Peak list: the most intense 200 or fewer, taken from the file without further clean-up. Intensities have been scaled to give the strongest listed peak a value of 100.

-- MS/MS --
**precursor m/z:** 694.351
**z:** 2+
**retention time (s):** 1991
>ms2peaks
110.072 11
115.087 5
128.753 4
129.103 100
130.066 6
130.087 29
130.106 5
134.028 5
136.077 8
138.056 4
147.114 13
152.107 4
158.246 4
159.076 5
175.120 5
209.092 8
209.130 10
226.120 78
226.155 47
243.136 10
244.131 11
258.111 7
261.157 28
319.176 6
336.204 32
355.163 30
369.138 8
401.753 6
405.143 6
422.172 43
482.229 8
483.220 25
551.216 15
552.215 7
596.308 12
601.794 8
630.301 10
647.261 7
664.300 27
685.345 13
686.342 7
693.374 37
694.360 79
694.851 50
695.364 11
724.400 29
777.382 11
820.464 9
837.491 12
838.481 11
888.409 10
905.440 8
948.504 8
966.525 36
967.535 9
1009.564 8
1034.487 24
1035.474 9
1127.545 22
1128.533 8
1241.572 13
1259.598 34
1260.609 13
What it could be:
1. KPQEQLLEC(cam)N(deam)K, 99%
Modified residues: carbamidomethylation on C9 and deamidation on N10
Formula: C58H98N16O21S
Backbone bonds with an ion: 9 of 10
From protein: Solute carrier family 2, facilitated glucose transporter member 12 (SLC2A12, Q8TD20)
Protein positions: 593-603
Taxon: Homo sapiens
Residues whose order the peaks leave open: C9-N10
Fragment annotation: 129.103 = y1-H2O+, 226.120 = int. PQ, 226.155 = b2+, 422.172 = y3+, 966.525 = b8+, 1259.598 = y10+, 336.204 = b3-H2O+, 355.163 = int. PQE, 130.087 = y1-NH3+, 724.400 = b6+, 664.300 = y5+, 483.220 = int. PQEQ, 1034.487 = y8+, 551.216 = y4+, 1241.572 = b10+, 147.114 = y1+, 1260.609 = y10+ 13C, 685.345 = precursor-H2O++, 837.491 = b7+, 596.308 = int. PQEQL, 244.131 = y2-H2O+, 777.382 = y6+, 243.136 = int. LE, 888.409 = y7-NH3+, 209.130 = b2-NH3+, 630.301 = y10++, 967.535 = b8+ 13C, 820.464 = b7-NH3+, 948.504 = b8-H2O+, 905.440 = y7+, 552.215 = y4+ 13C, 258.111 = int. QE, 405.143 = y3-NH3+, 130.106 = y1-H2O+ 13C

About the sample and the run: The sample was obtained from Homo sapiens. Digestion protease: trypsin. These are HCD spectra.